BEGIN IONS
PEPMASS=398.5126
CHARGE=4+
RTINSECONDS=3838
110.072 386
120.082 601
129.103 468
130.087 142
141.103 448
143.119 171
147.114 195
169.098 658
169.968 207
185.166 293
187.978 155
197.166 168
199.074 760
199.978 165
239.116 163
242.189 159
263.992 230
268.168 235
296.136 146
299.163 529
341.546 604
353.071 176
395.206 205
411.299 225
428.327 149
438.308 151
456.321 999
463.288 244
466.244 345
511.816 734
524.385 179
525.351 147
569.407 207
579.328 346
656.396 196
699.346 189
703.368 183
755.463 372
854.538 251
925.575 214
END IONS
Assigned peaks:
147.114 → y(1)
525.351 → y(4)
656.396 → y(5)
755.463 → y(6)
854.538 → y(7)
925.575 → y(8)
463.288 → y(8)²⁺
511.816 → y(9)²⁺
341.546 → y(9)³⁺
242.189 → b(2)
456.321 → b(4)
569.407 → b(5)
129.103 → y(1)-H2O
130.087 → y(1)-NH3
438.308 → b(4)-H2O
428.327 → a(4)
141.103 → internal-PA-CO
169.098 → internal-PA
268.168 → internal-PAV
110.072 → imm. H
First choice: KLTLLPAVVMHLKK
Assignment confidence: confident
Modified residues: none
Mass error: +9.9 ppm
Explained intensity: 56%
Bond coverage: 9 of 13
Source protein: Protein IWS1 homolog (IWS1, Q96ST2)
Protein positions: 587-600
Protein's organism: Homo sapiens
Measured neutral mass: 1590.021 Da

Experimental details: The sample is from Homo sapiens. Conditions of this sample: extract: whole proteome; method: triplex SILAC (light/medium/heavy), basic reversed-phase fractionation, Q Exactive; silac mix: light DMSO, medium lenalidomide 1 uM, heavy lenalidomide 10 uM; fraction: 24. Proteolysis: trypsin. Fragmentation method: HCD.